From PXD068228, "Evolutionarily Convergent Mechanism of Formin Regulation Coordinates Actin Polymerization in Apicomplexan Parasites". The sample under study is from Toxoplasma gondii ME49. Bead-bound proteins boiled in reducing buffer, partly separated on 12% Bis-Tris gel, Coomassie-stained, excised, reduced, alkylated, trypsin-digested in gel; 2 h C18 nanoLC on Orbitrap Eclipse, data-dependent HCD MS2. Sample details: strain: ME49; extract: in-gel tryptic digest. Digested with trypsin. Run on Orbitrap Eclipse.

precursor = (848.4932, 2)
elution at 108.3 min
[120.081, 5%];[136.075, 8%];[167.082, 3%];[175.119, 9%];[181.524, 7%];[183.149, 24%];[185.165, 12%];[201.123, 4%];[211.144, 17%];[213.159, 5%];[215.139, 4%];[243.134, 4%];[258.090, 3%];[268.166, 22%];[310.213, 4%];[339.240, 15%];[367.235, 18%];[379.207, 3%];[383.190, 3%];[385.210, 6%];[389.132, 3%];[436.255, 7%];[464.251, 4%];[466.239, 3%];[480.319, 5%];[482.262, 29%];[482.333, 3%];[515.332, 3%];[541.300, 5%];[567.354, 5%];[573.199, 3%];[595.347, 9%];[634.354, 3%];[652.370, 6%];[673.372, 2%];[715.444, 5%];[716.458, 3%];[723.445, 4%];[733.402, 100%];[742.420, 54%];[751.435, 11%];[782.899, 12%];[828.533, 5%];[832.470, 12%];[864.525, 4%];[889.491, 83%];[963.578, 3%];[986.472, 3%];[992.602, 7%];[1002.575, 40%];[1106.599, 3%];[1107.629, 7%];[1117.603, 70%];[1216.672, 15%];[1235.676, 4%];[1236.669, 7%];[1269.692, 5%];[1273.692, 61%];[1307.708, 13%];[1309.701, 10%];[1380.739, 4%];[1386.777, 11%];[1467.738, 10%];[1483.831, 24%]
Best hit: LVPLGVDIGVPGLSGFR (confidence 99%)
PTMs: none; Chemical formula: C79H130N20O21; Calculated monoisotopic mass: 1694.9719 Da; Mass error: -0.1 ppm; Share of listed intensity explained: 76%; Bonds covered: 12 of 16; Source protein: NOL1/NOP2/sun family protein (TGME49_288530, S8EZR0); Species: Toxoplasma gondii; Observed mass: 1694.972 Da; Order taken from the database: L1-V2, P11-L13, G15-F16
Assigned peaks:
| m/z | ion |
|---|---|
| 733.402 | y7 |
| 889.491 | y9 |
| 1117.603 | y11 |
| 1273.692 | y13 |
| 742.420 | y15 2+ |
| 1002.575 | y10 |
| 482.262 | int(PLGVD) |
| 183.149 | int(PL-CO) |
| 1483.831 | y15 |
| 268.166 | int(PLG) |
| 367.235 | int(VPLG) |
| 211.144 | int(PL) |
| 1216.672 | y12 |
| 185.165 | a2 |
| 832.470 | y8 |
| 1386.777 | y14 |
| 595.347 | int(PLGVDI) |
| 175.119 | y1 |
| 385.210 | int(LGVD) |
| 120.081 | immonium F |
| 480.319 | b5 |
| 213.159 | b2 |
| 201.123 | int(LS) |
| 864.525 | b9 |
| 310.213 | b3 |
| 466.239 | y4 |
| 379.207 | y3 |